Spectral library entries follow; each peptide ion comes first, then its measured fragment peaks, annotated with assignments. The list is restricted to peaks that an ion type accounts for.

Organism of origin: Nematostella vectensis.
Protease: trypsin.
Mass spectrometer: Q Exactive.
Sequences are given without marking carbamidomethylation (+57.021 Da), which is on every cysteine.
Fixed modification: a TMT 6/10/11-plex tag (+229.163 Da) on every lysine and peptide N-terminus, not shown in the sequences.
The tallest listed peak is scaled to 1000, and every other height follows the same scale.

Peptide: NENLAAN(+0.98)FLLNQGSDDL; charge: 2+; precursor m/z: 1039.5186
101.071=70 immonium Q
120.081=415 immonium F
203.066=68 int. SD
228.134=76 int. NL
230.170=370 intact tag
243.108=198 int. NQ
258.108=74 int. AAN(+0.98)
263.102=57 int. N(+0.98)F
318.091=86 int. SDD
334.138=61 int. AN(+0.98)F
344.212=134 b1
375.113=58 int. GSDD
473.254=118 b2
587.297=289 b3
616.254=63 y6-18
634.264=99 y6
672.386=93 a4
700.381=409 b4
743.424=62 a5
748.307=60 y7
754.394=60 b5-17
771.418=377 b5
842.458=230 b6
957.482=1000 b7
1030.515=78 parent-18^2
1104.551=628 b8
1189.633=78 a9
1217.630=386 b9
1330.708=128 b10
Assignment confidence: very strong

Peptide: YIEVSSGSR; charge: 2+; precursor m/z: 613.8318
112.087=101 immonium R-17
136.075=106 immonium Y
158.092=132 y1-17
175.118=395 y1
230.169=1000 intact tag
245.123=35 y2-17
302.145=47 y3-17
319.171=193 y3
365.237=97 a1
393.232=162 b1
506.315=100 b2
592.304=58 y6
635.364=94 b3
834.425=49 y8
Assignment confidence: very strong

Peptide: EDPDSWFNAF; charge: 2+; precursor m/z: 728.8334
120.081=1000 immonium F
158.092=109 int. NA-28
159.091=574 immonium W
166.086=115 y1
186.087=135 int. NA
213.086=26 int. DP
230.170=86 intact tag
237.123=80 y2
246.123=23 int. SW-28
262.118=209 int. FN
274.118=36 int. SW
331.217=23 a1
333.153=47 y3-18
359.212=54 b1
474.239=414 b2
686.318=316 b4
745.350=31 a5
755.338=243 b5-18
773.349=399 b5
931.435=262 a6
941.415=102 b6-18
959.428=252 b6
1106.496=38 b7
1220.536=38 b8
Assignment confidence: very strong